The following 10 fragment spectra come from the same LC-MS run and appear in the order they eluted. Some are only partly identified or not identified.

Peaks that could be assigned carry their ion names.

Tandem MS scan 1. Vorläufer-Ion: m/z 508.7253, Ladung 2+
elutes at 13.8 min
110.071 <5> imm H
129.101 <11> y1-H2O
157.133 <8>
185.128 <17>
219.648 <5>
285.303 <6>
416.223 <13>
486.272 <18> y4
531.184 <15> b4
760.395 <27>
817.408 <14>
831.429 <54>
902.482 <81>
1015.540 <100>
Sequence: HYDDPQNK 0.60

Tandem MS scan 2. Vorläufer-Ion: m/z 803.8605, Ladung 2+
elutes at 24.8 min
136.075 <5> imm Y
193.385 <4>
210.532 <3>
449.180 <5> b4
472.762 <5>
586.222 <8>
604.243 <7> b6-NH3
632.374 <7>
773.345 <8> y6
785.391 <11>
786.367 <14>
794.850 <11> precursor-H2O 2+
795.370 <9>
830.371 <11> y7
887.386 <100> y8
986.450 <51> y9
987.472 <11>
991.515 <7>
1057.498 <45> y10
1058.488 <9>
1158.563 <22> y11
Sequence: YGNNTAVGGGYDQYK 0.90
Modified residues: none
Elemental formula: C70H99N19O25

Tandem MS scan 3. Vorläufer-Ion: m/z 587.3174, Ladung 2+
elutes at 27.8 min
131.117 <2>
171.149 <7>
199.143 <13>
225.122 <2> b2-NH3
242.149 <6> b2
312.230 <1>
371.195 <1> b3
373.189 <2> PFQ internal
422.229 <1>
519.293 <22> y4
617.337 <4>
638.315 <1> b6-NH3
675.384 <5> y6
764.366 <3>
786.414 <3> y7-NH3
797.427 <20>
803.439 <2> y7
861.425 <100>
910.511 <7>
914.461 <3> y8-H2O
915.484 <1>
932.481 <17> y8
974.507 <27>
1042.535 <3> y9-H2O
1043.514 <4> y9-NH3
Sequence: LQEQGVPFQK 0.90
Modified residues: none
Elemental formula: C53H84N14O16

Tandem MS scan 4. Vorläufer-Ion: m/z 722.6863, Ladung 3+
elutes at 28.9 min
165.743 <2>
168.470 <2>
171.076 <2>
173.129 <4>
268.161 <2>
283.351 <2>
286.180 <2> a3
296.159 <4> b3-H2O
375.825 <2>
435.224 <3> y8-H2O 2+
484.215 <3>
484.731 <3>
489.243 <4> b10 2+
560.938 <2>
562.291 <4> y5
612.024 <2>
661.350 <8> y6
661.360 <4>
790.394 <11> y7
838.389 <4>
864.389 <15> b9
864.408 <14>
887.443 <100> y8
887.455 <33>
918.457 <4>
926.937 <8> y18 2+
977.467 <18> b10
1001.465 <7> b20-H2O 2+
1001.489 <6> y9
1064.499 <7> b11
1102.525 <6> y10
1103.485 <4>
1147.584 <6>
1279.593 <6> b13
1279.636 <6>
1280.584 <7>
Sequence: [Acetyl]-ASLGGQHGNISTNPEVENTAK 0.90
Modified residues: acetylation on the N-terminus
Elemental formula: C89H144N28O35

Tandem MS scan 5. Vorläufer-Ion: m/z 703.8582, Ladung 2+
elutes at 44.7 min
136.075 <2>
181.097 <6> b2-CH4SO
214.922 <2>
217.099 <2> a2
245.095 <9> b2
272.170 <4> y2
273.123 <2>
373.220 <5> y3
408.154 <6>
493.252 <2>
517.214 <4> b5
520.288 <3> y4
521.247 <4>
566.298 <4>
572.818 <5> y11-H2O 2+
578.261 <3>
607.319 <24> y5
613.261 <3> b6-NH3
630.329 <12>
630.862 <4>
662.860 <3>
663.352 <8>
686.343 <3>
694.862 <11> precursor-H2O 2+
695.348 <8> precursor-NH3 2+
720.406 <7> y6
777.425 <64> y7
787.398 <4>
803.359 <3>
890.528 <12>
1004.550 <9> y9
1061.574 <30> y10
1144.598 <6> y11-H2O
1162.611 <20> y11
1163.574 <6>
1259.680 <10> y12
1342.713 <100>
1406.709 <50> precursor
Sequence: M[Oxidation]PTGNIGISFTPR 0.99
Modified residues: oxidation on M1
Elemental formula: C61H99N17O19S

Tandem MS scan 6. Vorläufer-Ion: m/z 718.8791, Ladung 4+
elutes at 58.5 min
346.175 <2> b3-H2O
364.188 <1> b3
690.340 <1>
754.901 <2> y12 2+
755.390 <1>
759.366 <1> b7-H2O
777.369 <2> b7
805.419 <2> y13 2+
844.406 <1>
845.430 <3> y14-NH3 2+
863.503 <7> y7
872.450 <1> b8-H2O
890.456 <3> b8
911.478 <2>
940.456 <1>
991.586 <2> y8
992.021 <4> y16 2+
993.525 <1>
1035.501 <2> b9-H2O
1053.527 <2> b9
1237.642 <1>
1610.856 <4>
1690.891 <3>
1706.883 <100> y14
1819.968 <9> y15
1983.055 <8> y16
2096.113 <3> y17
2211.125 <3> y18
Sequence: ISYLGQDLYIPTMEQEKPVHELIR 0.90
Modified residues: none
Elemental formula: C130H206N32O39S

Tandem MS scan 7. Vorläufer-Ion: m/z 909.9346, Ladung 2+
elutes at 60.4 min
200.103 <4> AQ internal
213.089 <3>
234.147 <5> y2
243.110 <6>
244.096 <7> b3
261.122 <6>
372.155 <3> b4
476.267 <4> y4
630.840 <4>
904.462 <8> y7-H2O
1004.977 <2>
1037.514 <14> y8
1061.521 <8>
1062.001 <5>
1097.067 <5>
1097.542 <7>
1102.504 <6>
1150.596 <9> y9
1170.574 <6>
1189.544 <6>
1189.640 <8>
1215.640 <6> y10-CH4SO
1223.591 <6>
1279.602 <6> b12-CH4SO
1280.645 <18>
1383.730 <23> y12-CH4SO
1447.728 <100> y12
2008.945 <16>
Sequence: GDAQPAEIDM[Oxidation]LWEISK 0.90
Modified residues: oxidation on M10
Elemental formula: C79H123N19O28S

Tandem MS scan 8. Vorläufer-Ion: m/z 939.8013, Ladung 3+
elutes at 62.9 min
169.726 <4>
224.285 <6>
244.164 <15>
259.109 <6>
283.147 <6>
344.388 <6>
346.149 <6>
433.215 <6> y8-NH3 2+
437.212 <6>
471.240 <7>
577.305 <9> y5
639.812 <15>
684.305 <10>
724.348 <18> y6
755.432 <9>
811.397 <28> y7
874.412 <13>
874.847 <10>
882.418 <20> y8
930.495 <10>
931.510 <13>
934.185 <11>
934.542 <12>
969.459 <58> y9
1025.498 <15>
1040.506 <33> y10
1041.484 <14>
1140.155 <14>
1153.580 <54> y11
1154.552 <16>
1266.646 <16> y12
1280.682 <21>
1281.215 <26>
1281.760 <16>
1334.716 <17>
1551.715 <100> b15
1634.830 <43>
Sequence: WSPTGPGTNNPNTNLILASASFDSTVR 0.90
Modified residues: none
Elemental formula: C122H189N35O42

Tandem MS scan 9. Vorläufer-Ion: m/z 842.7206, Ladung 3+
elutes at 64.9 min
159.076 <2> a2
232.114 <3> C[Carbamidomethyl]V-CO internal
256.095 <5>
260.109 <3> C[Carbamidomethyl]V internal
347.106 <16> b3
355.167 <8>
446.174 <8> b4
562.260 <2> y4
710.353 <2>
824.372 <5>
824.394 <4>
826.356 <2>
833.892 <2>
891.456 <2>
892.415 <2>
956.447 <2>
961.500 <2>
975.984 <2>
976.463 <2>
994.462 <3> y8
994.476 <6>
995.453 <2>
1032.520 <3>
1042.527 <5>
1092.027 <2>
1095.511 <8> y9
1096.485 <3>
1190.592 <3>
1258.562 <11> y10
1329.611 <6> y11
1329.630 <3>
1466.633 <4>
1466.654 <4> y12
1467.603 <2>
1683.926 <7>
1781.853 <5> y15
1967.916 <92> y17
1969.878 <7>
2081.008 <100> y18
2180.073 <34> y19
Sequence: DAC[Carbamidomethyl]VLGEITTHAYTGLFDEEER 0.90
Modified residues: carbamidomethylation on C3
Elemental formula: C108H164N28O40S

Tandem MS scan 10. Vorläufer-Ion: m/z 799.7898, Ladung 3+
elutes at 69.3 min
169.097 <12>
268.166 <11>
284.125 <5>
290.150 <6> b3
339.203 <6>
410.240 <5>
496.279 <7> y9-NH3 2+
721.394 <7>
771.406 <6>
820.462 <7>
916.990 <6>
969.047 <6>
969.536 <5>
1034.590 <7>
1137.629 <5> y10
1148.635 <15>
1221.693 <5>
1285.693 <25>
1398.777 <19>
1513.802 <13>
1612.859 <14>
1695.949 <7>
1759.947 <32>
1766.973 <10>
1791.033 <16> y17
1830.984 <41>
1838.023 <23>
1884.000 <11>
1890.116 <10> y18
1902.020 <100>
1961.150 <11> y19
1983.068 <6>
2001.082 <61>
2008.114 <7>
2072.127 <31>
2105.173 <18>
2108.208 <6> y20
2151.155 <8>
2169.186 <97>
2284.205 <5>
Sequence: FAAFAVGGSIILLEIAHQEGLIK 0.60
Likely also present: IDPAVAAFVDIHNTLVNSLM[Oxidation]IK [z=3] - y6 721.394, y7 820.462, y9 1034.590, y10 1148.635, y11 1285.693, y12 1398.777, y13 1513.802, y15 1759.947, y16 1830.984, y17 1902.020, y18 2001.082, y19 2072.127, y20 2169.186, y21 2284.205

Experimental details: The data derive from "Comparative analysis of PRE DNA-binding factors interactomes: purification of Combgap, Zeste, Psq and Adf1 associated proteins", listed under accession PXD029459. Material from Drosophila melanogaster was analysed. Conditions of this sample: strain: S2 cells; material: nuclear extract; extract: immunoprecipitation eluate. Digestion of the proteins employed trypsin. Mass spectrometer: Orbitrap Fusion Lumos.